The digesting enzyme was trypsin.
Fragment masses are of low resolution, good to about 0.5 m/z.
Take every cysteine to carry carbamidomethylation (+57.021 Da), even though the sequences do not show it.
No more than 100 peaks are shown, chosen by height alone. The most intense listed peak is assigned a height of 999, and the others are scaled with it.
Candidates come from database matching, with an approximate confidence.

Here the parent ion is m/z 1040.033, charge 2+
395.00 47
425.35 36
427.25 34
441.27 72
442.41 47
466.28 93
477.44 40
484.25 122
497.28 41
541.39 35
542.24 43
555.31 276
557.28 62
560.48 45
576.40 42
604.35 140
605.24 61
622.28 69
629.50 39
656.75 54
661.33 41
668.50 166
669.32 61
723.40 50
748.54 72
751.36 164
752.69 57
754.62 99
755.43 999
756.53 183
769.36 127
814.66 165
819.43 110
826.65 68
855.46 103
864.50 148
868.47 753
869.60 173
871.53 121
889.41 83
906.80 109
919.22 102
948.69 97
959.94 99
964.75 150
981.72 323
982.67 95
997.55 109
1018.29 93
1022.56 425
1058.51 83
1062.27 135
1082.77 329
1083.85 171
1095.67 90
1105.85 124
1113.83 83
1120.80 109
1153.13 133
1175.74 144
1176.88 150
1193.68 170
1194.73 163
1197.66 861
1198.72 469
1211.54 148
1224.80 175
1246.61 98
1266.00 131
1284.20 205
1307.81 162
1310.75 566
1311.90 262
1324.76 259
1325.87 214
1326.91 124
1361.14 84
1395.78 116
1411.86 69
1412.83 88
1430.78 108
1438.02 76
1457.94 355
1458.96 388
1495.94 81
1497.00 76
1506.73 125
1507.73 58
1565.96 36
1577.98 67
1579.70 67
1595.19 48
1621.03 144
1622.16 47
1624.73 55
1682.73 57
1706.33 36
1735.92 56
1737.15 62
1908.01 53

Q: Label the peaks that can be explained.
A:
484.25,y4
555.31,y5
668.50,y6
755.43,y7
868.47,y8
981.72,y9
1082.77,y10
1197.66,y11
1310.75,y12
1457.94,y13
1621.03,y14
1735.92,y15
622.28,b5
769.36,b6
997.55,b8
1211.54,b10
1324.76,b11
1411.86,b12
466.28,y4-H2O
441.27,b4-H2O
604.35,b5-H2O
751.36,b6-H2O
864.50,b7-H2O
1193.68,b10-H2O
1506.73,b13-H2O
1577.98,b14-H2O
1908.01,b17-NH3
605.24,b5-H2O M+1
669.32,y6 M+1
756.53,y7 M+1
869.60,y8 M+1
982.67,y9 M+1
1083.85,y10 M+1
1198.72,y11 M+1
1311.90,y12 M+1
1325.87,b11 M+1
1458.96,y13 M+1
1507.73,b13-H2O M+1
1622.16,y14 M+1

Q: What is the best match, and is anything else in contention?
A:
1. ETLDYFIDTLISIAEEAK[+8.0142]: 99%